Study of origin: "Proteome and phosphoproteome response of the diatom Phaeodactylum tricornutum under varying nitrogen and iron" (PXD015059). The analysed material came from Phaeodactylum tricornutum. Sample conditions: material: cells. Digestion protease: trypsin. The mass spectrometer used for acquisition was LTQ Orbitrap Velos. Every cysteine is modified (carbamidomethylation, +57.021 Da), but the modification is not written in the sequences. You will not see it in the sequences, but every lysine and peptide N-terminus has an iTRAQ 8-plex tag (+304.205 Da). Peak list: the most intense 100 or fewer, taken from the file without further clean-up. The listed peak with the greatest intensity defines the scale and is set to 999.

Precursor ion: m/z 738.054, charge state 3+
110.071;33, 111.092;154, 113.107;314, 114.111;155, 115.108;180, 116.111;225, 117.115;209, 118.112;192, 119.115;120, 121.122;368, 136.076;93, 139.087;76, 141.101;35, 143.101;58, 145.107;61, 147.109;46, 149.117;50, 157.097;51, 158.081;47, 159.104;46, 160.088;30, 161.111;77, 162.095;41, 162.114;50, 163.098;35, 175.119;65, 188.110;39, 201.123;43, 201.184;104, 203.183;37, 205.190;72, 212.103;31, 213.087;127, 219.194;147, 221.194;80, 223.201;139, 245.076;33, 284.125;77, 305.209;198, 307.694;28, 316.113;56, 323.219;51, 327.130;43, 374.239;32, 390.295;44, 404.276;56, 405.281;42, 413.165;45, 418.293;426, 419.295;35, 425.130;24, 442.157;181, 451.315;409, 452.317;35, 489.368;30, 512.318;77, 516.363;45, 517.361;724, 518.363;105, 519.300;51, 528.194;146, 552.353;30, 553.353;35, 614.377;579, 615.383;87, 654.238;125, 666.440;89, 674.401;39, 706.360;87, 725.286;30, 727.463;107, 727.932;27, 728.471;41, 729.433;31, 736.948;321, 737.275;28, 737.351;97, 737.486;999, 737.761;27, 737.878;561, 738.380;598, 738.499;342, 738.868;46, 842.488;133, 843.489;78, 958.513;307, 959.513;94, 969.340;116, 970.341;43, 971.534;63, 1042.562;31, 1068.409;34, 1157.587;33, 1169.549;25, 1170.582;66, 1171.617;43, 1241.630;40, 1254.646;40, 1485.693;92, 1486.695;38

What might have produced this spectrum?
IVPNDDPDAEDIYK 0.99

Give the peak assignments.
113.107: tag reporter, 114.111: tag reporter, 115.108: tag reporter, 116.111: tag reporter, 117.115: tag reporter, 118.112: tag reporter, 119.115: tag reporter, 121.122: tag reporter, 136.076: imm. Y, 212.103: int. PN, 213.087: int. DP, 245.076: int. ED, 284.125: int. PDA, 305.209: tag ion, 307.694: y2++, 316.113: int. DAE, 327.130: int. PND, 390.295: a1+, 413.165: int. PDAE, 418.293: b1+, 419.295: b1+ isotope, 442.157: int. PNDD, 451.315: y1+, 452.317: y1+ isotope, 489.368: a2+, 517.361: b2+, 518.363: b2+ isotope, 528.194: int. PDAED, 614.377: y2+, 615.383: y2+ isotope, 727.463: y3+, 728.471: y3+ isotope, 842.488: y4+, 843.489: y4+ isotope, 958.513: b6+, 959.513: b6+ isotope, 971.534: y5+, 1042.562: y6+, 1157.587: y7+, 1170.582: b8+, 1241.630: b9+, 1254.646: y8+, 1485.693: b11+, 1486.695: b11+ isotope

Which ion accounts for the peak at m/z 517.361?
m/z: 517.361 | Ion: b2+ | Description: the first 2 residues (IV), charge 1+